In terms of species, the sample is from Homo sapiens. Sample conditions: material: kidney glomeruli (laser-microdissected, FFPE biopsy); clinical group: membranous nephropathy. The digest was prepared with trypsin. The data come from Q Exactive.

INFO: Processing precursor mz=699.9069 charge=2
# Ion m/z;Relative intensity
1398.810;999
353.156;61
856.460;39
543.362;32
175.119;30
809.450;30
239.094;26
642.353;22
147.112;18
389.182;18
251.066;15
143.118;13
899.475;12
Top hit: VRSLADVDAILAR, 0.90
Modifications: none | Monoisotopic mass: 1397.7991 Da | Share of listed intensity explained: 85% | Bond coverage: 3 of 12 | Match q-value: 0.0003 | Organism: Homo sapiens | Observed mass: 1397.799 Da | Order taken from the database: V1-D6, V7-D8, A9-A12
Fragment matches:
175.119 y1
543.362 y5
642.353 b6
856.460 b8
1398.810 precursor